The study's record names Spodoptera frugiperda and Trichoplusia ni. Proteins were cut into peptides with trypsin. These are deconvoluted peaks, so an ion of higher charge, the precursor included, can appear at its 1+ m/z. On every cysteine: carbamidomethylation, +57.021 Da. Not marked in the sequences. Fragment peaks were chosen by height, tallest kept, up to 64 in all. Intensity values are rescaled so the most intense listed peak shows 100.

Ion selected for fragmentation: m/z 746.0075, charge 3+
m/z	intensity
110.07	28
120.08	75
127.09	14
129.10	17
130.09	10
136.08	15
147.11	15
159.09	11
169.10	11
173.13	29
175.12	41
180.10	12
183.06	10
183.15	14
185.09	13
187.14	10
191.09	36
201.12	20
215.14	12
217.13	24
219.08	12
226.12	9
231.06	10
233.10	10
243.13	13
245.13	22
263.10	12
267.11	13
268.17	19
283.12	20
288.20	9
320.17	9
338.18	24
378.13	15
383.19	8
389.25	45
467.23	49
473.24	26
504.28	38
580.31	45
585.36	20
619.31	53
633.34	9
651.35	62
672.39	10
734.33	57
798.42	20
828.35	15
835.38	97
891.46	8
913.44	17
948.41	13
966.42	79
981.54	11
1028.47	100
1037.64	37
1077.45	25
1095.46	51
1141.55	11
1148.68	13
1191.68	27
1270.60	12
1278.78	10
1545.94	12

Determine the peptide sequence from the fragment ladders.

With m/z 746.0075 and charge 3+, the precursor has a neutral mass of 2235.001 Da.

Reading from the C-terminal end, the y series starts at water plus a proton (19.018):
y1 175.12: +156.10 = R
y2 288.20: +113.08 = L/I
y3 389.25: +101.05 = T
y4 504.28: +115.03 = D
y5 619.31: +115.03 = D
y6 734.33: +115.02 = D
y7 835.38: +101.05 = T
y8 966.42: +131.04 = M
y9 1095.46: +129.04 = E
Taking the last y ion from MH+ leaves 1140.55 = an unread stretch

Reading the b ions from the N-terminus, with a proton (1.007) as the start:
b2 201.12: +200.11 = perhaps L/I + S, or T + V (order unknown)
b3 338.18: +137.06 = H
b4 467.23: +129.05 = E
b5 580.31: +113.08 = L/I
b6 651.35: +71.04 = A
b7 798.42: +147.07 = F
b8 913.44: +115.02 = D
b9 1028.47: +115.03 = D
b10 1141.55: +113.08 = L/I
b11 1270.60: +129.05 = E

These steps get as far as [gap 200.11]HELAFDDLEMTDDDTLR, leaving the gaps open. L stands for leucine or isoleucine, which have the same mass.

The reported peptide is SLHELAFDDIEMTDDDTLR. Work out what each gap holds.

The gap of 200.11 is SL, calculated 200.116.
Whole peptide: calculated 2235.000 Da, measured 2235.001.

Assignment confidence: 0.99
Ion assignments:
y1: 175.12
y2: 288.20
y3: 389.25
y4: 504.28
y5: 619.31
y6: 734.33
y7: 835.38
y8: 966.42
y9: 1095.46
b2: 201.12
b3: 338.18
b4: 467.23
b5: 580.31
b6: 651.35
b7: 798.42
b8: 913.44
b9: 1028.47
b10: 1141.55
b11: 1270.60
y8-18: 948.41
y9-18: 1077.45
b3-18: 320.17
b6-18: 633.34
a2: 173.13
TL-28 internal: 187.14
TL internal: 215.14
DD internal: 231.06
MT internal: 233.10
EL internal: 243.13
FD internal: 263.10
HE internal: 267.11
FDD internal: 378.13
Imm-H: 110.07
Imm-F: 120.08